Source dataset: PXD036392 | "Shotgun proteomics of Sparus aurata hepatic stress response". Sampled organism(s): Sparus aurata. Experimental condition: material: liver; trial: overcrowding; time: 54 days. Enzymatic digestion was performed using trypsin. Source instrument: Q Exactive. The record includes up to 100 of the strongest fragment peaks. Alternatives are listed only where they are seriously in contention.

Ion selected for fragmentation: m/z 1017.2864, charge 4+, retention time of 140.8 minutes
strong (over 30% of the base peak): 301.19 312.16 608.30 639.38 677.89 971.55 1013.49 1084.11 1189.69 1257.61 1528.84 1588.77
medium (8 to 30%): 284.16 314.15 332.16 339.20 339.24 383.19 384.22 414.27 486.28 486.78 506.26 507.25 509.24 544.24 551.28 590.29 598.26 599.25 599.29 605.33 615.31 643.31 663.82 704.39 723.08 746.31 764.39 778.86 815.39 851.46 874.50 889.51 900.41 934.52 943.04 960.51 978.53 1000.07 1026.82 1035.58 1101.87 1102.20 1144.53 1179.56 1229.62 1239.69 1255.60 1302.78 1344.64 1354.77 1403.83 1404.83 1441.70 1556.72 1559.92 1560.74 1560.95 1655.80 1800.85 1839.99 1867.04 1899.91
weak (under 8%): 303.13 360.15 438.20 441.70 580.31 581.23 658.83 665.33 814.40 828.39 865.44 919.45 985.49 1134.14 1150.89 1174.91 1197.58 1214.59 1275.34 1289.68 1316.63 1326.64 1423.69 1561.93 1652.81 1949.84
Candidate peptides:
1. MLPAMDRPMTLPSFPDVPAGGPEVGVTLPLKPDPQIPGK (confidence 0.95)
Molecular formula: C184H297N45O52S3; Calculated mass: 4065.1141 Da; Explained intensity: 57%; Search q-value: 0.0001; Source protein: Fetuin B (LOC115591718, A0A671VS13); Protein positions: 514-552; Organism: Sparus aurata; Precursor neutral mass: 4065.116 Da; Residues whose order the peaks leave open: M1-R7, P8-T10, P12-S13, P15-D16, P22-V24, G25-V26, P29-K31, P32-D33, P34-Q35, P37-K39
Peak identities: 301.19 [y3]; 414.27 [y4]; 639.38 [y6]; 851.46 [y8]; 1189.69 [y11]; 1302.78 [y12]; 1403.83 [y13]; 1559.92 [y15]; 943.04 [y18++]; 971.55 [y19++]; 1000.07 [y20++]; 1035.58 [y21++]; 1084.11 [y22++]; 723.08 [y22+++]; 1239.69 [y25++]; 815.39 [b7]; 1144.53 [b10]; 1257.61 [b11]; 1441.70 [b13]; 1588.77 [b14]; 1800.85 [b16]; 1899.91 [b17]; 284.16 [y3-NH3]; 934.52 [y18-NH3++]; 1423.69 [b13-H2O]; 1229.62 [a11]; 312.16 [int PDV]; 314.15 [int PSF-H2O]; 332.16 [int PSF]; 339.20 [int PQI]; 339.24 [int PLK]; 360.15 [int FPD]; 383.19 [int DVPA]; 438.20 [int PDPQ]; 509.24 [int PAGGPE]; 544.24 [int PSFPD]; 551.28 [int PDPQI]; 643.31 [int PSFPDV]; 1404.83 [y13 isotope]